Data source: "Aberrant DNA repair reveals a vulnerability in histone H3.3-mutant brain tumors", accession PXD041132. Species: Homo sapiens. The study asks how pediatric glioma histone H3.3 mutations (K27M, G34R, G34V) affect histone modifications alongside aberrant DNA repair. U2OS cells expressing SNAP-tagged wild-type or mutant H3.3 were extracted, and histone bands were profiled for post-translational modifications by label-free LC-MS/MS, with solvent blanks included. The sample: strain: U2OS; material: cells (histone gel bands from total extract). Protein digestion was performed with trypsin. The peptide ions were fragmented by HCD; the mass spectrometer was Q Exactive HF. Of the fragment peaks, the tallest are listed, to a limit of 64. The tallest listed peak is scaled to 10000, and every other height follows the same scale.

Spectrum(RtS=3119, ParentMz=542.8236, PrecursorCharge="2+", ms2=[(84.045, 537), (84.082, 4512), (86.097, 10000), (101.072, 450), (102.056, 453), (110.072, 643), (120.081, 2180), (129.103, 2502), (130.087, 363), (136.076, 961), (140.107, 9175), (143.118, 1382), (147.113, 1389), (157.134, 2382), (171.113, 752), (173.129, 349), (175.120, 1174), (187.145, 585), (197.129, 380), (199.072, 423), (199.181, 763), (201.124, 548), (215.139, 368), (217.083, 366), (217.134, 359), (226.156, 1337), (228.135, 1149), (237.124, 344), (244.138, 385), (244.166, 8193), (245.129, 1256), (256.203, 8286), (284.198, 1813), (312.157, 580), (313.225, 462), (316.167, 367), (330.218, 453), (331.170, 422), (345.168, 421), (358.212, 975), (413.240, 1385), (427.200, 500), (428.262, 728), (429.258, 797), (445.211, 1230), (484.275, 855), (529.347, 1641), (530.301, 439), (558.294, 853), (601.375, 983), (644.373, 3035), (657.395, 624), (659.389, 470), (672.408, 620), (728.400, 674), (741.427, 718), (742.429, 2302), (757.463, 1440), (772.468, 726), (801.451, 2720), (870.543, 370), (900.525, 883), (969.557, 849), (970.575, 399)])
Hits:
1) K[Propionyl]VEAPFIPK - highly likely, 90%
PTMs: propionylation on K1 | Monoisotopic mass: 1083.6328 Da | Error: -0.2 ppm | Share of listed intensity explained: 59% | Backbone bonds with an ion: 7 of 8 | Order not shown by the fragments: P5-F6
Assignments: E-H2O immonium 84.045 | K-NH3 immonium 84.082 | L/I immonium 86.097 | E immonium 102.056 | F immonium 120.081 | y1-H2O 129.103 | y1-NH3 130.087 | y1 147.113 | a1 157.134 | internal-PF-CO 217.134 | y2-H2O 226.156 | y2 244.166 | internal-PF 245.129 | a2 256.203 | b2 284.198 | internal-APF 316.167 | internal-PFI 358.212 | b3 413.240 | internal-EAPF 445.211 | b4 484.275 | y5 601.375 | y6 672.408 | b6 728.400 | y7 801.451 | y8 900.525